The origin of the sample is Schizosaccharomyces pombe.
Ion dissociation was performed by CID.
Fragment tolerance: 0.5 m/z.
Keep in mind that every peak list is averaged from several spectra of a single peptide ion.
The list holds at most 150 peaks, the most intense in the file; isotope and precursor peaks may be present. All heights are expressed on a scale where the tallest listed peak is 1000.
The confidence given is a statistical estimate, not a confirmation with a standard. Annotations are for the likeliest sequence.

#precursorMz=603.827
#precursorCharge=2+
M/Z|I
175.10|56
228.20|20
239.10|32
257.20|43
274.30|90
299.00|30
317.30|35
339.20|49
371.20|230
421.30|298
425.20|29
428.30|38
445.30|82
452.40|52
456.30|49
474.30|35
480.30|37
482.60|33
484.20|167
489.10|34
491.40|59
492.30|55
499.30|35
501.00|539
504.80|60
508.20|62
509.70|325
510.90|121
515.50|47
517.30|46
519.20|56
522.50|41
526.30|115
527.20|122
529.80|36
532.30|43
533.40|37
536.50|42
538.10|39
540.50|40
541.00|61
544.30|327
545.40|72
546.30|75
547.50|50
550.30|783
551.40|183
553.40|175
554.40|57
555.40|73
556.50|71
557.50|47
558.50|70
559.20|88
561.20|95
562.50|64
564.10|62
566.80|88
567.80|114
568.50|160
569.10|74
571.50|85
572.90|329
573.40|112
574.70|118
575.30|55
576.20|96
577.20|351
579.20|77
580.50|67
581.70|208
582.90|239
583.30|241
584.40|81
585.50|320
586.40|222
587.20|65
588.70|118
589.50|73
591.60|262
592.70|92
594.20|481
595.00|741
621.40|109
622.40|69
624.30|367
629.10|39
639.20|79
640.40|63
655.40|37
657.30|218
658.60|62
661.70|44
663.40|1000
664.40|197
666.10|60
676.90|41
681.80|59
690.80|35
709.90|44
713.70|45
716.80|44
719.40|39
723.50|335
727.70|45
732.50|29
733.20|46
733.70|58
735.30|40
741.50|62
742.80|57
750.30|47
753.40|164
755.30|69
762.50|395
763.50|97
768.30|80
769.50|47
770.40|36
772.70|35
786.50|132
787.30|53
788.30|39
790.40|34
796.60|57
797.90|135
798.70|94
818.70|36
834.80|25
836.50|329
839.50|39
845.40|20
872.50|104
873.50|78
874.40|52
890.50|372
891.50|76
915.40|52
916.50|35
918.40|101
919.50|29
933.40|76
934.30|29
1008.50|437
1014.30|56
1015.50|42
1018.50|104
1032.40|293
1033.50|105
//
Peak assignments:
175.10	y1 +R
274.30	y2 +V
421.30	y3 +F
550.30	y4 +E
663.40	y5 +I
762.50	y6 +V
890.50	y7 +Q
1018.50	y8 +Q
509.70	y8++
553.40	y9++ +S
445.30	b4
544.30	b5 +V
657.30	b6 +I
786.50	b7 +E
933.40	b8 +F
1032.40	b9 +V
257.20	y2-NH3
532.30	y4-H2O
872.50	y7-H2O
526.30	b5-H2O
527.20	b5-NH3
595.00	p-H2O++
545.40	b5 iso1
551.40	y4 iso1
664.40	y5 iso1
763.50	y6 iso1
891.50	y7 iso1
934.30	b8 iso1
1033.50	b9 iso1
Possible peptides: {"TSQQVIEFVR": "99%"}
Monoisotopic mass: 1205.6404 Da
Matched intensity: 37%
Bonds covered: 9 of 9
Protein: Protein phosphatase 2C homolog 3 (ptc3, Q09173)
Species: Schizosaccharomyces pombe